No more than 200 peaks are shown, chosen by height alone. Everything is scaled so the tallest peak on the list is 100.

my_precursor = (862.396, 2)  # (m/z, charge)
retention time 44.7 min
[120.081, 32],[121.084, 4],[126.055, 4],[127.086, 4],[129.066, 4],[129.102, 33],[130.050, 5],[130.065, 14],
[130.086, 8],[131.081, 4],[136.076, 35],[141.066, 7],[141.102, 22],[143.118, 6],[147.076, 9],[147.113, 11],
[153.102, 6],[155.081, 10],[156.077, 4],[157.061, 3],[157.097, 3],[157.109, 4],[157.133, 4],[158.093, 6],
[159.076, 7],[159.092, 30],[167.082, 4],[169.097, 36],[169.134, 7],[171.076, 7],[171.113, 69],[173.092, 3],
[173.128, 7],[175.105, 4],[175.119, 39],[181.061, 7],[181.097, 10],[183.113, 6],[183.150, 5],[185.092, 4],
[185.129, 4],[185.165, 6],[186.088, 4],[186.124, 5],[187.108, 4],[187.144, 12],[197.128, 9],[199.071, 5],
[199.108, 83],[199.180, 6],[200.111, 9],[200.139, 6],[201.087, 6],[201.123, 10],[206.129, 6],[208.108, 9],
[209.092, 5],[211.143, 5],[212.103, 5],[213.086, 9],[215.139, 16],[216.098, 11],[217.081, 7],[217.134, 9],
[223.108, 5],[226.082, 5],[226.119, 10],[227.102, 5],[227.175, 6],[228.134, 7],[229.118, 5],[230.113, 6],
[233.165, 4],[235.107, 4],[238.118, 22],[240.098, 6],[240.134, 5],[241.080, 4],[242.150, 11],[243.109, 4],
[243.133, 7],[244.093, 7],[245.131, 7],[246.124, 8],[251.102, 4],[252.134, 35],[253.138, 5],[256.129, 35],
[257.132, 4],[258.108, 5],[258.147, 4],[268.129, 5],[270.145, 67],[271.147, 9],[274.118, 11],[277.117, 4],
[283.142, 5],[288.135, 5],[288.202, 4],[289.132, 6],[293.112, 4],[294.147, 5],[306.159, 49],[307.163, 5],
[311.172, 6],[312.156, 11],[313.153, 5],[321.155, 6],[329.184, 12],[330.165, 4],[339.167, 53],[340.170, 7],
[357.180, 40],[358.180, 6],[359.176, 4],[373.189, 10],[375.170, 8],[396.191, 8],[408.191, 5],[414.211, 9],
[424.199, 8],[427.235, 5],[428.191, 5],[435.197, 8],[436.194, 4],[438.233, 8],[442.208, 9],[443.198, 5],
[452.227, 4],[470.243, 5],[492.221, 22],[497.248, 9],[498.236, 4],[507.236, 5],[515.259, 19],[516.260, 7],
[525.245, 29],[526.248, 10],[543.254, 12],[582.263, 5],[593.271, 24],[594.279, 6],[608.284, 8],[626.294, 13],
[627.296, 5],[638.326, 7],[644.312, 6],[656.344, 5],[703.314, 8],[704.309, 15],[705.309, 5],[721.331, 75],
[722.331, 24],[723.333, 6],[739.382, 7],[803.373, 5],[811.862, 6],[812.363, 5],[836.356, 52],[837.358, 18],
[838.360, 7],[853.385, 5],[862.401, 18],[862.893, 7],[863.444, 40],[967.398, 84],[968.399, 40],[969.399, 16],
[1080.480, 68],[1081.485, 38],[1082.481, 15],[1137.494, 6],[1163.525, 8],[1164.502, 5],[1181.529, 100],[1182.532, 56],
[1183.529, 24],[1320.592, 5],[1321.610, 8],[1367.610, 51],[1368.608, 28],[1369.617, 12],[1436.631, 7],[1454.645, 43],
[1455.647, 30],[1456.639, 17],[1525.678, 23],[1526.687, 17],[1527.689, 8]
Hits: {"TPASWTLMDQTGEMR": 0.99}
PTMs: none
Formula: C72H114N20O25S2
Theoretical neutral mass: 1722.7705 Da
Explained intensity: 72%
Backbone bonds with an ion: 14 of 14
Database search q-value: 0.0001
Source protein: Glycine N-acyltransferase (Glyat, Q91XE0)
Residues: 215-229
Precursor neutral mass: 1722.777 Da
Cleavage: one end was not made by the enzyme
Residues the ladder does not order: none
Assignments: 131.08 int AS-CO, 141.07 int AS-H2O, 141.10 int PA-CO, 157.11 y1-H2O, 158.09 y1-NH3, 159.08 int AS, 159.09 Imm-W, 169.10 int PA, 171.11 a2, 175.12 y1, 181.10 b2-H2O, 187.14 int TL-CO, 197.13 int TL-H2O, 199.11 b2, 200.11 b2 13C, 212.10 int QT-H2O, 215.14 int TL, 216.10 int DQ-CO, 230.11 int QT, 238.12 int PAS-H2O, 242.15 a3, 244.09 int DQ, 245.13 int LM, 246.12 int SW-CO, 252.13 b3-H2O, 253.14 b3-H2O 13C, 256.13 int PAS, 257.13 int PAS 13C, 270.15 b3, 271.15 b3 13C, 274.12 int SW, 288.14 int WT, 289.13 y2-NH3, 306.16 y2, 307.16 y2 13C, 329.18 a4, 339.17 b4-H2O, 340.17 b4-H2O 13C, 357.18 b4, 358.18 b4 13C, 435.20 y3, 442.21 int PASW, 492.22 y4, 515.26 a5, 516.26 a5 13C, 525.25 b5-H2O, 526.25 b5-H2O 13C, 543.25 b5, 582.26 y10-H2O(2+), 593.27 y5, 594.28 y5 13C, 626.29 b6-H2O, 627.30 b6-H2O 13C, 656.34 int PASWTL, 703.31 y6-H2O, 704.31 y6-NH3, 705.31 y6-NH3 13C, 721.33 y6, 722.33 y6 13C, 723.33 y6 13C2, 739.38 b7-H2O, 811.86 y14(2+), 812.36 y14(2+) 13C, 836.36 y7, 837.36 y7 13C, 838.36 y7 13C2, 853.39 precursor-H2O(2+), 967.40 y8, 968.40 y8 13C, 969.40 y8 13C2, 1080.48 y9, 1081.49 y9 13C, 1082.48 y9 13C2, 1163.53 y10-H2O, 1164.50 y10-NH3, 1181.53 y10, 1182.53 y10 13C, 1183.53 y10 13C2, 1367.61 y11, 1368.61 y11 13C, 1369.62 y11 13C2, 1436.63 y12-H2O, 1454.65 y12, 1455.65 y12 13C, 1456.64 y12 13C2, 1525.68 y13, 1526.69 y13 13C, 1527.69 y13 13C2

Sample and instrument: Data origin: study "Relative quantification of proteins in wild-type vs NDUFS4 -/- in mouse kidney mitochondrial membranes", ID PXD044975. Sample organism: Mus musculus. Sample conditions: material: kidney mitochondrial membranes; genotype: Ndufs4 knockout (-/-); health: Leigh syndrome model; time: age 4-5 weeks. Proteins were digested with trypsin. Precursors were fragmented using HCD; instrument: Q Exactive HF.